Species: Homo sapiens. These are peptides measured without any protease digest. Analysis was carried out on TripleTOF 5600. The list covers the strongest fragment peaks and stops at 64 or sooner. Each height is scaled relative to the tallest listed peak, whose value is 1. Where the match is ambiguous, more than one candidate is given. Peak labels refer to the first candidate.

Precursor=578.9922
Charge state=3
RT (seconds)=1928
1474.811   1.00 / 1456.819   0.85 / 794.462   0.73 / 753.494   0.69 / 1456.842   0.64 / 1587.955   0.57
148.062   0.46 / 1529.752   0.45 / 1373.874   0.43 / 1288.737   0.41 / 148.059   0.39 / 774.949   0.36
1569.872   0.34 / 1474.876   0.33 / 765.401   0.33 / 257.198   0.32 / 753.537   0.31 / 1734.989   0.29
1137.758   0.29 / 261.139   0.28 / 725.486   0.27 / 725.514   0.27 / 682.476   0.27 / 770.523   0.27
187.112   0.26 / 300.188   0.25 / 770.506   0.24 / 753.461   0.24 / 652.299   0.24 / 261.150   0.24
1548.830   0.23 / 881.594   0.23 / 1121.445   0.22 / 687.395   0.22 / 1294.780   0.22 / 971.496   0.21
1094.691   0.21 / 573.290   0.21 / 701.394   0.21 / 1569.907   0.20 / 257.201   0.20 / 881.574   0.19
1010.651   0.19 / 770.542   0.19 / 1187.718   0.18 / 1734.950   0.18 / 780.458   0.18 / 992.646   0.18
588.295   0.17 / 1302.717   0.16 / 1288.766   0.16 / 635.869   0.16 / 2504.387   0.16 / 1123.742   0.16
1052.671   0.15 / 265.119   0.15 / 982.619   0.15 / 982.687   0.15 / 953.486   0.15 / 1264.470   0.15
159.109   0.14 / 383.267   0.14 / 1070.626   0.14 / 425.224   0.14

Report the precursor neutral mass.
1733.955 Da, the result of (m/z minus 1.00728) times 3.

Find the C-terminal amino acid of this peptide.
E = glutamate.

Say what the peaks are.
148.059 is y1, 261.139 is y2, 1548.830 is y13, 774.949 is y13++, 187.112 is b2, 300.188 is b3, 682.476 is b6, 753.494 is b7, 881.594 is b8, 1010.651 is b9, 1302.717 is b11, 687.395 is b12++, 1474.811 is b13, 1587.955 is b14, 794.462 is b14++, 992.646 is b9-H2O, 1456.819 is b13-H2O, 1569.907 is b14-H2O, 159.109 is a2, 725.514 is a7, 1734.950 is parent

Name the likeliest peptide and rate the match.
1. SVLLRLAKEYEATLE - 99%

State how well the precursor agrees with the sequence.
Calculated m/z 578.9927 implies an error of -0.9 ppm.

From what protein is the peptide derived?
Albumin (ALB, P02769, Bos taurus), residues 367 to 381.

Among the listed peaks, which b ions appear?
b2, b3, b6, b7, b8, b9, b11, b12, b13 and b14.